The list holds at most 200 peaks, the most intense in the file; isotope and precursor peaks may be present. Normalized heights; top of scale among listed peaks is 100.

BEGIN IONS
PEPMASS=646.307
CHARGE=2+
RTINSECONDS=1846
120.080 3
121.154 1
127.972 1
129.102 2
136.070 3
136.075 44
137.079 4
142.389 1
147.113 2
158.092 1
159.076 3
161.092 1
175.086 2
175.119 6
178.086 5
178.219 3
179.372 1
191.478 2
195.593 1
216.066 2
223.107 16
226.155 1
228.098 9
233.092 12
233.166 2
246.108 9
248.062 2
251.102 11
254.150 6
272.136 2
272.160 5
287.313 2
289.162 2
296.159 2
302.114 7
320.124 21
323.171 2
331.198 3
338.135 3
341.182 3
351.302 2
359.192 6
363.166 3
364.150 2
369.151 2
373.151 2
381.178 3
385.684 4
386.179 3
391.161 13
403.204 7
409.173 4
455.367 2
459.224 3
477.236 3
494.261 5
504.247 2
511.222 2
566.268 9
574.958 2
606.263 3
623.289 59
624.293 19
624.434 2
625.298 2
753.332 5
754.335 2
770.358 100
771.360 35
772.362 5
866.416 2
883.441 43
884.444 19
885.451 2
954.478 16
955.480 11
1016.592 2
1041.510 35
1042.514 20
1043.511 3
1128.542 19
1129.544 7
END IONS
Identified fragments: 175.119 y1, 289.162 y2, 403.204 y3, 566.268 y4, 623.289 y5, 770.358 y6, 385.684 y6(2+), 883.441 y7, 954.478 y8, 1041.510 y9, 1128.542 y10, 251.102 b2, 338.135 b3, 409.173 b4, 158.092 y1-NH3, 272.136 y2-NH3, 386.179 y3-NH3, 606.263 y5-NH3, 753.332 y6-NH3, 866.416 y7-NH3, 233.092 b2-H2O, 320.124 b3-H2O, 391.161 b4-H2O, 504.247 b5-H2O, 223.107 a2, 381.178 a4, 159.076 internal SA, 228.098 internal SSA-H2O, 246.108 internal SSA, 254.150 internal SAL-H2O, 272.160 internal SAL, 359.192 internal SSAL, 120.080 F immonium, 136.075 Y immonium, 137.079 Y immonium isotope, 624.293 y5 isotope, 625.298 y5 2nd isotope, 754.335 y6-NH3 isotope, 771.360 y6 isotope, 772.362 y6 2nd isotope, 884.444 y7 isotope, 885.451 y7 2nd isotope, 955.480 y8 isotope, 1042.514 y9 isotope, 1043.511 y9 2nd isotope, 1129.544 y10 isotope
Top candidate: YSSALFGYNNR
Assignment confidence: 99%
Chemical formula: C58H82N16O18; Monoisotopic mass: 1290.5993 Da; Intensity explained: 88%; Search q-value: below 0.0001; From protein: Uncharacterized protein (Fjoh_0601, A5FMD1); Measured neutral mass: 1290.599 Da

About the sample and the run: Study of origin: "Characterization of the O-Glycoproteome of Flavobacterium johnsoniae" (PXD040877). This one is from Flavobacterium johnsoniae UW101. Digestion enzyme: trypsin. Spectrometer: Orbitrap Fusion Lumos.